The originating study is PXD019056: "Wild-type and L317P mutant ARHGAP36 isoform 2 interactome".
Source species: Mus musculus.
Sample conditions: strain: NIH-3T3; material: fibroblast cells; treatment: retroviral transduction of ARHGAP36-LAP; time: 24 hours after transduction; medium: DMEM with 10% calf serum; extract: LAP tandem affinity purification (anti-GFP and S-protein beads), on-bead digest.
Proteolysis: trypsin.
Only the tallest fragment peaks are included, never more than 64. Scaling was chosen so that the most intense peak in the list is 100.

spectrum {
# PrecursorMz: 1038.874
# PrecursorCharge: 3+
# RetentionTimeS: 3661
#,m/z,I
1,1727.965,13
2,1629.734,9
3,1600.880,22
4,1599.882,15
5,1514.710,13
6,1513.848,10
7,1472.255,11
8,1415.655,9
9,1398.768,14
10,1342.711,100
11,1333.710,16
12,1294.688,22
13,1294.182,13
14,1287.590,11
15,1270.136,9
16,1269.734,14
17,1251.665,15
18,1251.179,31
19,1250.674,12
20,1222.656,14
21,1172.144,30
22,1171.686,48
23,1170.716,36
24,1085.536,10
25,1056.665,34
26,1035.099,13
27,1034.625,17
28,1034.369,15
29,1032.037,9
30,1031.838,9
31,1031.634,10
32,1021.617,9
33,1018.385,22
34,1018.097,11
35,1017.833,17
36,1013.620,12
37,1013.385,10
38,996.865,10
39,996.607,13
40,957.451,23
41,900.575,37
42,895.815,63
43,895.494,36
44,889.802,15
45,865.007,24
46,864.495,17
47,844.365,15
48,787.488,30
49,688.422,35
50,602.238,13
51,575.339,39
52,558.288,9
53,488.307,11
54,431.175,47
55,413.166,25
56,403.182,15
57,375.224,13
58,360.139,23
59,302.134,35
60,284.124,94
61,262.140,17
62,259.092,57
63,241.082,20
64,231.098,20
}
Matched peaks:
262.140	y2 +DK
375.224	y3 +L
488.307	y4 +L
575.339	y5 +S
688.422	y6 +L
787.488	y7 +V
900.575	y8 +L
1056.665	y10 +GV
1170.716	y11 +N
1599.882	y15
1727.965	y16 +K
864.495	y16++
1250.674	y24++
1294.182	y25++ +S
1342.711	y26++ +P
302.134	b3 +ATE
431.175	b4 +E
1333.710	y26-H2O++
284.124	b3-H2O
413.166	b4-H2O
403.182	a4
231.098	TE internal
241.082	EE-H2O internal
259.092	EE internal
360.139	TEE internal
1251.179	y24++ isotope
1294.688	y25++ isotope
1600.880	y15 isotope
Best hit: ATEEPSGTGSDELIKSDQVNGVLVLSLLDK
Confidence in the match: 0.99
Next best: n/a
Modified residues: none
Explained intensity: 59%
From protein: Caveolae-associated protein 1 (Cavin1, O54724)
Location: 33-62
Order taken from the database: A1-E3, G7-I14, S16-V19, G21-V22, D29-K30